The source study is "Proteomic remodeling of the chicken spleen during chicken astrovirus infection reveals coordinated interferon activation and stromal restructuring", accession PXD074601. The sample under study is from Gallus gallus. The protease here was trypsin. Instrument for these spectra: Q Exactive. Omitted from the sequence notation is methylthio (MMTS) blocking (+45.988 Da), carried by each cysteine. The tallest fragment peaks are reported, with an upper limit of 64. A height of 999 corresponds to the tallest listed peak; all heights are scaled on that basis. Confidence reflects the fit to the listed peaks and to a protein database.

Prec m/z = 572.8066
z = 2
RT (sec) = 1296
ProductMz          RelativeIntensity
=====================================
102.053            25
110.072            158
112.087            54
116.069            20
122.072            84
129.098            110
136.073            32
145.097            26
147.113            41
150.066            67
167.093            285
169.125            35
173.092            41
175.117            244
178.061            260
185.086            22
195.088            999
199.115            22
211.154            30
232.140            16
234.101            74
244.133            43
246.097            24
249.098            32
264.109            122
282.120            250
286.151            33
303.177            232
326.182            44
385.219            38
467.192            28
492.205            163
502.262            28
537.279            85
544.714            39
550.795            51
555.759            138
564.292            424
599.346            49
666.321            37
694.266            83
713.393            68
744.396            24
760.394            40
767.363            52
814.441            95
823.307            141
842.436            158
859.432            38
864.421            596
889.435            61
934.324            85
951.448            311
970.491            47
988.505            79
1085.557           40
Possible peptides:
1. RVETLNEQR, probability 99%
Modifications: none; Intensity explained: 25%; Backbone bonds with an ion: 7 of 8; From protein: Structural maintenance of chromosomes protein (SMC4, Q8AWB9); Location: 244-252; Species: Gallus gallus
What each peak is:
564.292,parent-NH3++
175.117,y1+
303.177,y2+
842.436,b7+
814.441,a7+
988.505,y8+
713.393,b6+
889.435,y7+
112.087,immonium R-NH3
599.346,b5+
970.491,b8+
760.394,y6+
385.219,b3+
286.151,y2-NH3+